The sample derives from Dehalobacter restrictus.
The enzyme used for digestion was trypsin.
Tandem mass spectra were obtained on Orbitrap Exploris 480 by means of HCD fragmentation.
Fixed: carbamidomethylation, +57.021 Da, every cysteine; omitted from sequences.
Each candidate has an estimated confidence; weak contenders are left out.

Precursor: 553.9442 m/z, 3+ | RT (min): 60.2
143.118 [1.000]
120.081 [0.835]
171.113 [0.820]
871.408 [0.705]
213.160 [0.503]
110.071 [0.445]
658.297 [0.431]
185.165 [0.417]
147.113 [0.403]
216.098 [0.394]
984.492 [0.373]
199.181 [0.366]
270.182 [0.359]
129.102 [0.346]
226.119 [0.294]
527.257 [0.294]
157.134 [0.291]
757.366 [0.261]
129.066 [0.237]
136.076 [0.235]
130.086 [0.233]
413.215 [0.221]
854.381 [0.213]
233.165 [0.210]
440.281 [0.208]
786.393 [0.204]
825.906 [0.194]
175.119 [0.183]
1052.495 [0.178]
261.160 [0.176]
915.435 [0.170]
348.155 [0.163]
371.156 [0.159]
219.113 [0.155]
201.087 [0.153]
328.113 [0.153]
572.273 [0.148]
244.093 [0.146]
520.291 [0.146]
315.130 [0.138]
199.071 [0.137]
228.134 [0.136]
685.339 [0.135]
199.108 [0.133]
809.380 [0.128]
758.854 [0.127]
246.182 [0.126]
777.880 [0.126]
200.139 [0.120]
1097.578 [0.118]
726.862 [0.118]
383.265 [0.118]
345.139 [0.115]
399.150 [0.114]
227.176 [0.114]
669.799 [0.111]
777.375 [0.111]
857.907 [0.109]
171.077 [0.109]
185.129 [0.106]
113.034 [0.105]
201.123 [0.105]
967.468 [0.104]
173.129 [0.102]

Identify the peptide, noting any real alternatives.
{"TNEAFLINVMNHEK": "99%"}

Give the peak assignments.
147.11,y1
413.22,y3
527.26,y4
658.30,y5
757.37,y6
871.41,y7
984.49,y8
1097.58,y9
216.10,b2
345.14,b3
129.10,y1-H2O
130.09,y1-NH3
854.38,y7-NH3
967.47,y8-NH3
199.07,b2-NH3
328.11,b3-NH3
399.15,b4-NH3
315.13,internal NEA
348.16,internal EAF
110.07,imm(H)
120.08,imm(F)
Looks chimeric with: AVVLIPTM[Oxidation]GFLHEGHQSMVK/4 at m/z 553.29, with b2 171.11, y2 246.18, b3 270.18, b4 383.27, y7 786.39, y8 915.44, y9 1052.50